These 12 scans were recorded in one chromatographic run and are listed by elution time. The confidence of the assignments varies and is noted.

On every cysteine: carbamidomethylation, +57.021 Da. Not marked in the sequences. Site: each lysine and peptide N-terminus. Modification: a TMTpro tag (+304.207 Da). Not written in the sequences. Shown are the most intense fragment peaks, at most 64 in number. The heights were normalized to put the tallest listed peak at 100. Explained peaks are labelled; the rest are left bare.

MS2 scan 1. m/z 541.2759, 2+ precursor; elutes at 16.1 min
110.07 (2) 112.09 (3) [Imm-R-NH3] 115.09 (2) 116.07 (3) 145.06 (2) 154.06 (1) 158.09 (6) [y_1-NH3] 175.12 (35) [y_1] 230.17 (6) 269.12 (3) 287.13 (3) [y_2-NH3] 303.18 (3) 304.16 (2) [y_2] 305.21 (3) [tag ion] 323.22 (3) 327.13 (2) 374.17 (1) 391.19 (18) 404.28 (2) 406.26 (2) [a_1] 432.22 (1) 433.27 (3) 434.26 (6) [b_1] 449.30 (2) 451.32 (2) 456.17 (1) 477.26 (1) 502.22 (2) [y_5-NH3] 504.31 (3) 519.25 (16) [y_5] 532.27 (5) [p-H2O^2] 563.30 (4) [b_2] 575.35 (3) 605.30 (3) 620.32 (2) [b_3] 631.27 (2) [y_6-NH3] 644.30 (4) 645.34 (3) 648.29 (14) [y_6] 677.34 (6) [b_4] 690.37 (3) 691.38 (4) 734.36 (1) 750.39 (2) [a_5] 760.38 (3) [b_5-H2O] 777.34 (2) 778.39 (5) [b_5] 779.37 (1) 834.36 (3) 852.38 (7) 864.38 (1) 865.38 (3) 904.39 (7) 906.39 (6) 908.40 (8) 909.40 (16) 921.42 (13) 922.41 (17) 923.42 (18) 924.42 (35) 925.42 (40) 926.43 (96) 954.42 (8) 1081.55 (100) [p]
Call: EEGGTER, probability 0.90
Chemical formula: C37[13C]7H73N11[15N]2O18 | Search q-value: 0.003

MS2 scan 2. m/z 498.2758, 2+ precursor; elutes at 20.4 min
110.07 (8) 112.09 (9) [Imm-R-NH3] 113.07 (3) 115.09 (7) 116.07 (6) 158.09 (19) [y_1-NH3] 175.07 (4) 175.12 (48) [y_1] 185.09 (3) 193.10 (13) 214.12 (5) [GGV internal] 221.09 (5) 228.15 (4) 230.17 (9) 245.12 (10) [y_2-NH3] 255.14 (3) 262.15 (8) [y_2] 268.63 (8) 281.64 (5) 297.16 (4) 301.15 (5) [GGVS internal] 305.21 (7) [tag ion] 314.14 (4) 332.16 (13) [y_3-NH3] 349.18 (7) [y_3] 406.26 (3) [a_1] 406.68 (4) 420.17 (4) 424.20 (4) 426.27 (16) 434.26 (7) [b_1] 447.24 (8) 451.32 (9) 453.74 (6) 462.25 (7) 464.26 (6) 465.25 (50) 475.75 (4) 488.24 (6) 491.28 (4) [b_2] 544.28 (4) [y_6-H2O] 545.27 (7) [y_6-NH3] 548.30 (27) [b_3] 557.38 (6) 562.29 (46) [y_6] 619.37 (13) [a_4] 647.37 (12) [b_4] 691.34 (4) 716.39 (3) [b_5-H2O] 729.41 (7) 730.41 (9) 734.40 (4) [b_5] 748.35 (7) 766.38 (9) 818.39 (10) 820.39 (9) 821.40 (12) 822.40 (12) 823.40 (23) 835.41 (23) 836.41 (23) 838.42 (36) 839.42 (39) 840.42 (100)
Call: EGGVSSR, probability 0.90
Chemical formula: C34[13C]7H71N11[15N]2O15 | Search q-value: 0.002

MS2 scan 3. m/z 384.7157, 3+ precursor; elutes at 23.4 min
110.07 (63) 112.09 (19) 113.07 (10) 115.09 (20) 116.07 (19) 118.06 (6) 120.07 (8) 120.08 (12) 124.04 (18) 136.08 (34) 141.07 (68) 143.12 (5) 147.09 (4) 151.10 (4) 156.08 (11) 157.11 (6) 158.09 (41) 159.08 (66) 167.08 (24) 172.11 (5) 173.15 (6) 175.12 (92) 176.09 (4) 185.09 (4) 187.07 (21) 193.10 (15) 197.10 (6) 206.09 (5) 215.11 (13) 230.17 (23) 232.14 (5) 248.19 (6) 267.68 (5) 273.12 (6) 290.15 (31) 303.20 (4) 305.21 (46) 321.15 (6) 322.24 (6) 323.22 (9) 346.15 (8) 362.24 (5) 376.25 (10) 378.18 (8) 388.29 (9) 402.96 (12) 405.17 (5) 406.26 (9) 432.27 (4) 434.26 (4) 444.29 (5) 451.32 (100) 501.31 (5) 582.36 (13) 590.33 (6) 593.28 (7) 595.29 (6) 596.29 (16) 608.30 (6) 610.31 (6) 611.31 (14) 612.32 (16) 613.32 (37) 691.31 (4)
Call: no peptide assigned

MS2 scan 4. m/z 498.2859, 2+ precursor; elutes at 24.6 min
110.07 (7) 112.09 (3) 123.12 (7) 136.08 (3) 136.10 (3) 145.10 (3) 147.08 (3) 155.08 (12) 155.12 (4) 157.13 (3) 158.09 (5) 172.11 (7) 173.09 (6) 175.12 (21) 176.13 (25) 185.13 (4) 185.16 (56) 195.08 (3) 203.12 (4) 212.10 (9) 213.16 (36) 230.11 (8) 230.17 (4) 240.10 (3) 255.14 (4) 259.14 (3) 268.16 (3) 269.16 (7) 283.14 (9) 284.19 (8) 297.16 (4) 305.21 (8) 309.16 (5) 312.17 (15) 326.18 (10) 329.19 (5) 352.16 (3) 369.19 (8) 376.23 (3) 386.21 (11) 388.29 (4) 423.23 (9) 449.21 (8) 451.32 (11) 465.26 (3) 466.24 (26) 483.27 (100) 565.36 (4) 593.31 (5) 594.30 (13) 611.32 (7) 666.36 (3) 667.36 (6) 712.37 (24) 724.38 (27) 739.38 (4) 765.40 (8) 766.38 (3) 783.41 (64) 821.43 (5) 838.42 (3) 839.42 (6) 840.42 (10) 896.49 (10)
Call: no peptide assigned

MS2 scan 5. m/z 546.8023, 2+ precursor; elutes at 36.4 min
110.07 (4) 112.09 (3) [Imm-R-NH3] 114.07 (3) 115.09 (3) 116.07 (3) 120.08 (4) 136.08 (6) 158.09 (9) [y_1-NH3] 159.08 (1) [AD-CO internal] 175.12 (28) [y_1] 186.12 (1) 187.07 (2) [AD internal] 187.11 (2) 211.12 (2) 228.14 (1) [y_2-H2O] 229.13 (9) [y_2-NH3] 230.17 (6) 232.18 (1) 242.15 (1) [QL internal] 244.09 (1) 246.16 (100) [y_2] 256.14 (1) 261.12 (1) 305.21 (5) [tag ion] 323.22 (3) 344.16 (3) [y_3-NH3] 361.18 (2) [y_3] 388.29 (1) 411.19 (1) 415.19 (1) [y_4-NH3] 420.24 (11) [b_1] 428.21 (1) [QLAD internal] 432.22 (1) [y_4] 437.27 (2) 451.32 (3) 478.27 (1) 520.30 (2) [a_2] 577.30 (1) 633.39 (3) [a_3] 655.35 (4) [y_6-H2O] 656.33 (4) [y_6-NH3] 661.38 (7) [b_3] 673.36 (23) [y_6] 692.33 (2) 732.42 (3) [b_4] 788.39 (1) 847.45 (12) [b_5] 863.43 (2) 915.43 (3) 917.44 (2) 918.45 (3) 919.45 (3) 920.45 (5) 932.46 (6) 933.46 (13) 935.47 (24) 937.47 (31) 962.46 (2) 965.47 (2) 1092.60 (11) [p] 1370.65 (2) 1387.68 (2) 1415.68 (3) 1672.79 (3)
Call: DQLADAR, probability 0.75

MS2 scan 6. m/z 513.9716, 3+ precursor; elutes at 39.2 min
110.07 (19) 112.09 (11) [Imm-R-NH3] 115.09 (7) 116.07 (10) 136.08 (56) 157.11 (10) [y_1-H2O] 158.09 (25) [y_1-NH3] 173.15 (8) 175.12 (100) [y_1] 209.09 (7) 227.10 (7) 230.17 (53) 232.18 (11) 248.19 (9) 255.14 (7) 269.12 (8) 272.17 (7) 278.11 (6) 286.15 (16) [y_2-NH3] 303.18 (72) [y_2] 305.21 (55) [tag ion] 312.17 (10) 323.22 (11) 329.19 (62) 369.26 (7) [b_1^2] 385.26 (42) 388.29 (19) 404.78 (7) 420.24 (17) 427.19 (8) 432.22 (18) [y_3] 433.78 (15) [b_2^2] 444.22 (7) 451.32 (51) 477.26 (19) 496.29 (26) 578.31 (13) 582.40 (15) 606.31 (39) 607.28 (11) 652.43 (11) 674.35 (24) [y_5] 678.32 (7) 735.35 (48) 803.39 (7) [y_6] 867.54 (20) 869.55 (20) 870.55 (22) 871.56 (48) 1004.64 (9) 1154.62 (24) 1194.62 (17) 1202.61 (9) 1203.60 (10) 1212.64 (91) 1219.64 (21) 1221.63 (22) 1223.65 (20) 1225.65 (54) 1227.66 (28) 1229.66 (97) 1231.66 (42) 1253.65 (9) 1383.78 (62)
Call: KELEEQR, probability 0.85
Chemical formula: C54[13C]14H116N14[15N]4O21 | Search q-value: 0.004

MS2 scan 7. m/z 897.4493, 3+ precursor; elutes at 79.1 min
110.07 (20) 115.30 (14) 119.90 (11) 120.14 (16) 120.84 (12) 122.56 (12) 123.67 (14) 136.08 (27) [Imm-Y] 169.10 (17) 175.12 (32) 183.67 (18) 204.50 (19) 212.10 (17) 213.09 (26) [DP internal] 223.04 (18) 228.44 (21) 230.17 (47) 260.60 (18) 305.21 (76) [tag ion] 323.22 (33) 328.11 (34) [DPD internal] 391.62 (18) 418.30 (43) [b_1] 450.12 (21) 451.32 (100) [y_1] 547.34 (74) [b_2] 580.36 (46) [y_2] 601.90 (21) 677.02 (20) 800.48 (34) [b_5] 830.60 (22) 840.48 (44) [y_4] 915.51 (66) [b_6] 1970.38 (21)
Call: IEPGVDPDDTYNETPYEK, probability 0.90
Chemical formula: C107[13C]14H182N22[15N]4O42 | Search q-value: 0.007

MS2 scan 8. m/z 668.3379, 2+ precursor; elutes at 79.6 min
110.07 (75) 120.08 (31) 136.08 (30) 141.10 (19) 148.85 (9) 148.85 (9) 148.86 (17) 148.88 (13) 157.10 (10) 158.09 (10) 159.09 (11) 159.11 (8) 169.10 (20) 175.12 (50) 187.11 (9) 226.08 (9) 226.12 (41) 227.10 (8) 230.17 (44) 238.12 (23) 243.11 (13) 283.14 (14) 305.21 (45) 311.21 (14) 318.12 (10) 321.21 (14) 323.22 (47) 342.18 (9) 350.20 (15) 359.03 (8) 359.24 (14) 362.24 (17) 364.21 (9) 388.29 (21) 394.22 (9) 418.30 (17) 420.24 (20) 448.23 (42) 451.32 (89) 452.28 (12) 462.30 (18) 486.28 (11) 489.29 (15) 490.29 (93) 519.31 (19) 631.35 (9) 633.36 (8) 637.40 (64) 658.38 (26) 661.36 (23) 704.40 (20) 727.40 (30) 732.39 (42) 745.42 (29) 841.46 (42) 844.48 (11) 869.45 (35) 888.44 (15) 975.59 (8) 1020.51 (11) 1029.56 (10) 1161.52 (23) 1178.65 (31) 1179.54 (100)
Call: no confident match
A peptide near this m/z would explain some peaks: GQPASVGQPAGIWK (3+), giving y_1 451.32, b_2 490.29, y_2 637.40, b_4 658.38, b_5 745.42, b_6 844.48, y_6 975.59, b_8 1029.56

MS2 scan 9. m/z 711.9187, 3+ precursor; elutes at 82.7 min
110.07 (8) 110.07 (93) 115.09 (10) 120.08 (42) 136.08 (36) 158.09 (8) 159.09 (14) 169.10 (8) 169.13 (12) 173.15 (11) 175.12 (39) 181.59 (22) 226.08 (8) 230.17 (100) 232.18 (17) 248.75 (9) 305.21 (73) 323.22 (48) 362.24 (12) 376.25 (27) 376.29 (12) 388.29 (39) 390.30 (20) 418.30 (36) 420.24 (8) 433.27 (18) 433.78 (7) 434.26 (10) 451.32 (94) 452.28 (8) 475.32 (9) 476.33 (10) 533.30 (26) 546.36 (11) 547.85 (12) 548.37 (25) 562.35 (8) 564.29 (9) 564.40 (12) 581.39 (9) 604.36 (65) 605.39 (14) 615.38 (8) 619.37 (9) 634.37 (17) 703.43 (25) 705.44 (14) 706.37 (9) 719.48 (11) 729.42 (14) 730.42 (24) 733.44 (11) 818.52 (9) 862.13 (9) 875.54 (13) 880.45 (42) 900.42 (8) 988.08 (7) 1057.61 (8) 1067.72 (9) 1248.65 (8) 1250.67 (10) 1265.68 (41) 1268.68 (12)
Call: no peptide assigned

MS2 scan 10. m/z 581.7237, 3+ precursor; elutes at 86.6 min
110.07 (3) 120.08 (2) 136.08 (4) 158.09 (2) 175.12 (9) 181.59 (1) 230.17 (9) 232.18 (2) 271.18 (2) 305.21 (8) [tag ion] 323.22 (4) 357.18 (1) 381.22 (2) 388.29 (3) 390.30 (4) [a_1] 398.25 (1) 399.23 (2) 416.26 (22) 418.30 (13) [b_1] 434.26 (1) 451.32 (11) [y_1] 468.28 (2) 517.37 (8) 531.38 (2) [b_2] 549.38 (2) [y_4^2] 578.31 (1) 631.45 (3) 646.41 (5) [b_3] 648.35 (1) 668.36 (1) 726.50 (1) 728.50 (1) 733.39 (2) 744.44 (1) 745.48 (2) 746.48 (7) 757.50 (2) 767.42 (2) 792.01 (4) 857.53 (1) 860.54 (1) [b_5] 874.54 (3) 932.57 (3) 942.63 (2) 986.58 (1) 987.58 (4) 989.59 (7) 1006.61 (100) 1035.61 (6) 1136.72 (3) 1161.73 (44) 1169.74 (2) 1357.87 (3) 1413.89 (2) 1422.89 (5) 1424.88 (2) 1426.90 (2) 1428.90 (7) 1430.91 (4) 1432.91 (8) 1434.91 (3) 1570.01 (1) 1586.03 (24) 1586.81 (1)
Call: LLDTLKK, probability 0.60 or LVETIKK, probability 0.05

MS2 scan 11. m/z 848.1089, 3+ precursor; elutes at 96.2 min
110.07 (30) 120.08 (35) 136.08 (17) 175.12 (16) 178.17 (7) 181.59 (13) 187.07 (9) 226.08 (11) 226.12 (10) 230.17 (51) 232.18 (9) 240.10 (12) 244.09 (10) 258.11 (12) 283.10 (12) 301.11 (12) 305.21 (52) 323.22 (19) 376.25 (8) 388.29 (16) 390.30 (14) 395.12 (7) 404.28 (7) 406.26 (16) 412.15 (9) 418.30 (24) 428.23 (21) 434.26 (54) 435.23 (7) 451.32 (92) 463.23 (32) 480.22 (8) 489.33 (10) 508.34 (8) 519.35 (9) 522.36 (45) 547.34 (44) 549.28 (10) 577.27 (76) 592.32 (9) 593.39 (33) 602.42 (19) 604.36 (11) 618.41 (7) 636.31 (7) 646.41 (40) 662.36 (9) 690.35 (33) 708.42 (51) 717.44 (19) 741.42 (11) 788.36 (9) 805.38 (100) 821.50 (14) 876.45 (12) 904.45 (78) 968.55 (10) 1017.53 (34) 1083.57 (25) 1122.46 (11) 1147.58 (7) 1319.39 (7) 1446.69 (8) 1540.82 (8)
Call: no reliable match

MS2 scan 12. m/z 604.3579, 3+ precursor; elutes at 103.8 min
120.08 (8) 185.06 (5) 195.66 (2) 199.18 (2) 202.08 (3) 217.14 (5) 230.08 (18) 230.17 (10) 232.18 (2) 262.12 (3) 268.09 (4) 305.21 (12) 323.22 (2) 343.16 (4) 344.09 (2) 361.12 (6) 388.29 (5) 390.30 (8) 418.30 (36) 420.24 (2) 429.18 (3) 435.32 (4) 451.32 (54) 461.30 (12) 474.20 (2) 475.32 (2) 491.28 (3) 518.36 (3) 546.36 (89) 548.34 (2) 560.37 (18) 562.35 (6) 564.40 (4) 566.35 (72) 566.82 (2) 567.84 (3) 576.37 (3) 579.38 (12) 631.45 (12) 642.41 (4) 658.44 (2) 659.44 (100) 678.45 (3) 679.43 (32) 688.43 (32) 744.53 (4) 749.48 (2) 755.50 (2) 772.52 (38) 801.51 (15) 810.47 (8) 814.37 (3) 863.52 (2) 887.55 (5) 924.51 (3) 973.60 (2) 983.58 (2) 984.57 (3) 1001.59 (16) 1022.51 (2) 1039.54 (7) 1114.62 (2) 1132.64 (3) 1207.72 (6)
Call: unknown

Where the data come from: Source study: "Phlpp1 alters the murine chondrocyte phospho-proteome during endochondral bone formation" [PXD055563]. Sample: Mus musculus. The sample: material: chondrocytes; extract: total protein (unenriched); fraction: 12. Protein cleavage by trypsin. What were the spectra measured on? Orbitrap Fusion Lumos.